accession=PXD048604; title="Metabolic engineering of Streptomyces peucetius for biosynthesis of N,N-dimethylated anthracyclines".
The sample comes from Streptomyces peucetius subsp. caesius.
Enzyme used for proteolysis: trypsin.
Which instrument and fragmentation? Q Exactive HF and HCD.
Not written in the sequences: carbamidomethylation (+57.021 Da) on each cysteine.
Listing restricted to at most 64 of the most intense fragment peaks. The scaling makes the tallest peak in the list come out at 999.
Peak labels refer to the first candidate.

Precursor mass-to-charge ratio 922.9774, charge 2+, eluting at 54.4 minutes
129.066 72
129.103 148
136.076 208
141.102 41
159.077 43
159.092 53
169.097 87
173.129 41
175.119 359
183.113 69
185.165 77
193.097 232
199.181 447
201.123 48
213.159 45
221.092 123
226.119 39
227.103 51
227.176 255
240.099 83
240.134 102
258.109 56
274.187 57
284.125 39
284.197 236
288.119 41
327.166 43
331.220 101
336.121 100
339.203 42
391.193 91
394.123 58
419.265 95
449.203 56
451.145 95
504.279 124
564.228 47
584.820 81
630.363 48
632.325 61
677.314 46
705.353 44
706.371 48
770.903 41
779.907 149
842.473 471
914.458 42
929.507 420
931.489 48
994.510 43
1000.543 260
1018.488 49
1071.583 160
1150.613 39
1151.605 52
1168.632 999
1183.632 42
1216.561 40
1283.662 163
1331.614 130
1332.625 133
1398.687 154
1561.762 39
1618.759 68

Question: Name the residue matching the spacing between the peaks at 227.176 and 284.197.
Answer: The difference is 57.021, which corresponds to glycine (G), residue mass 57.021.

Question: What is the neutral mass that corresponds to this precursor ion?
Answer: 1843.940 Da; that is (m/z − 1.00728) times 2.

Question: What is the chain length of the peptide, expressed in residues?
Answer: Number of residues: 17.

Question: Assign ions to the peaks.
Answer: 175.119 y1 +R, 391.193 y3 +TD, 504.279 y4 +L, 842.473 y7 +PLQ, 929.507 y8 +S, 1000.543 y9 +A, 1071.583 y10 +A, 1168.632 y11 +P, 584.820 y11^2, 1283.662 y12 +D, 1398.687 y13 +D, 1561.762 y14 +Y, 1618.759 y15 +G, 227.176 b2 +LL, 284.197 b3 +G, 677.314 b6 +YDD, 1150.613 y11-H2O, 1151.605 y11-NH3, 199.181 a2, 914.458 precursor-NH3^2, 141.102 internal PA-CO, 159.077 internal AS, 169.097 internal PA, 193.097 internal GY-CO, 221.092 internal GY, 240.134 internal PAA, 284.125 internal DPA, 327.166 internal PAAS, 336.121 internal GYD, 339.203 internal PLQ, 394.123 internal YDD, 449.203 internal LGYD, 451.145 internal GYDD, 136.076 immonium Y

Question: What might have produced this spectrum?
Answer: LLGYDDPAASPLQLTDR [99%]

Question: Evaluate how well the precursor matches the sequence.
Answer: Theoretical m/z 922.9731; mass error +4.7 ppm.

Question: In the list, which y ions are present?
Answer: y1, y3, y4, y7, y8, y9, y10, y11, y12, y13, y14 and y15.

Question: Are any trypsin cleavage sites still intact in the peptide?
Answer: None present.